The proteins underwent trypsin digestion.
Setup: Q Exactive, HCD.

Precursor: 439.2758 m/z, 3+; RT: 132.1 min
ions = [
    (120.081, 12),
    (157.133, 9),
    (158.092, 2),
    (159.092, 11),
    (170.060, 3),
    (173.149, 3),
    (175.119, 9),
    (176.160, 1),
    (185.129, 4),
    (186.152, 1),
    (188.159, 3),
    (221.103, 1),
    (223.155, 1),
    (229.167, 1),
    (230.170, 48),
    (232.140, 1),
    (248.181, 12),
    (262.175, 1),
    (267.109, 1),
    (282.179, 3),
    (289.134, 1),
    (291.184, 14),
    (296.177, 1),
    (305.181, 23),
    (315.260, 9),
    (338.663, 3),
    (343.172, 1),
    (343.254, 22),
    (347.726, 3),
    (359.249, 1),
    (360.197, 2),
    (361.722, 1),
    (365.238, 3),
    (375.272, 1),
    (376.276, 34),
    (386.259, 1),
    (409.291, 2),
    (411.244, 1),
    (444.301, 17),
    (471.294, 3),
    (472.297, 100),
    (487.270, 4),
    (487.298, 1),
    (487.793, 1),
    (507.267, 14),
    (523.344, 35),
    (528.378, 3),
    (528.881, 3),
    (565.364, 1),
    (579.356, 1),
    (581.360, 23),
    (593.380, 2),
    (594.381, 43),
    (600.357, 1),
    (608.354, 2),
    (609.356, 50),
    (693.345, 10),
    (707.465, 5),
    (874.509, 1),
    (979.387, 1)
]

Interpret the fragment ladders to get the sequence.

The precursor at m/z 439.2758 with charge 3+ has a neutral mass of 1314.806 Da.

y series, read from the C-terminus, starting from water plus a proton (19.018):
y1 376.276: +357.258 = K(+229.16)
y2 523.344: +147.068 = F
y3 594.381: +71.037 = A
y4 707.465: +113.084 = L/I
From the end of the y ladder to the whole peptide (MH+): 608.35 = a gap that this step does not resolve

b fragments, read from the N-terminus, starting with one proton (1.007):
b1 343.254: +342.247 = L/I with the terminal +229.16
b2 472.297: +129.043 = E
b3 609.356: +137.059 = H

For the matched peptide, [TMT6plex]-LEHLAFK[TMT6plex], the calculated mass is 1314.807 Da. Note that the steps do not separate L from I.

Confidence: 99%
Peaks accounted for: 472.297 (b2), 609.356 (b3), 230.170 (whole tag), 594.381 (y3), 523.344 (y2), 376.276 (y1), 581.360 (a3), 305.181 (b3++), 343.254 (b1), 444.301 (a2), 120.081 (immonium F), 157.133 (internal-LA-CO), 315.260 (a1), 707.465 (y4), 185.129 (internal-LA), 282.179 (y5+++), 361.722 (b4++), 262.175 (y2++), 267.109 (internal-EH), 359.249 (y1-NH3), 296.177 (b3-H2O++)